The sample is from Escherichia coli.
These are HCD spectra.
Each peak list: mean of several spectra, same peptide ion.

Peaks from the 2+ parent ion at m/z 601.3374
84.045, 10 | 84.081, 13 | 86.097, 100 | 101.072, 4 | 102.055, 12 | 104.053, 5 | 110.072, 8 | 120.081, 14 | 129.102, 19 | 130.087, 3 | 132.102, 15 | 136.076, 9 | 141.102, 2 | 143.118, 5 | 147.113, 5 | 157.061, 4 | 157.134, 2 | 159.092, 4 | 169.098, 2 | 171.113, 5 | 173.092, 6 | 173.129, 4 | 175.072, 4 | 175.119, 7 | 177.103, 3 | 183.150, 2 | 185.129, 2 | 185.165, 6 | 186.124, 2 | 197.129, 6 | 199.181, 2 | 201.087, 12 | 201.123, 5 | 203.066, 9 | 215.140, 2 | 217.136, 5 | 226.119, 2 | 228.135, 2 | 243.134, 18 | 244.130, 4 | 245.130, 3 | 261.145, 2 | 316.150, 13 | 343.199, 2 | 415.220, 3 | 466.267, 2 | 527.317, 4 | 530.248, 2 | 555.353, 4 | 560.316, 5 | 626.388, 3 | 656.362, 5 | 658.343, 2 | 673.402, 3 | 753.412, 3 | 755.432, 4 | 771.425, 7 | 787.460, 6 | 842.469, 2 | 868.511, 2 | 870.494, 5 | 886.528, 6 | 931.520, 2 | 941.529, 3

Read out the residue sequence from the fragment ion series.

A neutral mass of 1200.660 Da follows from the precursor at m/z 601.3374 with charge 2+.

The y ladder begins at 19.018 (water plus a proton) and is read from the C-terminus:
y1 132.102: +113.084 = L/I
y2 261.145: +129.043 = E
y? 787.460: +526.315 = a stretch of undetermined residues
y? 886.528: +99.068 = V
What is left from the last y ion to MH+: 315.14 = perhaps E + W (order unknown)

b ions, from the N-terminus, starting at a proton (1.007):
b2 203.066: +202.059 = perhaps A + M, or C + V, or D + S (order unknown)
b3 316.150: +113.084 = L/I
b4 415.220: +99.070 = V
b5 530.248: +115.028 = D
b6 658.343: +128.095 = K
b7 771.425: +113.082 = L/I
b8 870.494: +99.069 = V
b9 941.529: +71.035 = A
MH+ - H2O - last b ion: 242.13 = perhaps E + L/I, or K + N (order unknown)

Reading, N- to C-terminus: <202.059>LVDKLVAEL (unresolved stretches are given as masses). Any L could be I.

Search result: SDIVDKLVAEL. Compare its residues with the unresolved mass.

SD accounts for the 202.059 gap (calc. 202.059).
Calculated mass 1200.660 Da; observed 1200.660 Da.

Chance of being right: 0.99
Assignments:
mz,ion
132.10,y1
261.15,y2
787.46,y7
886.53,y8
203.07,b2
316.15,b3
415.22,b4
530.25,b5
658.34,b6
771.43,b7
870.49,b8
941.53,b9
243.13,y2-H2O
868.51,y8-H2O
753.41,b7-H2O
175.07,a2
143.12,int. VA-CO
171.11,int. VA
173.09,int. AE-CO
201.09,int. AE
244.13,int. DK
343.20,int. VDK
84.05,imm. E-H2O
84.08,imm. K-NH3
86.10,imm. L/I
102.06,imm. E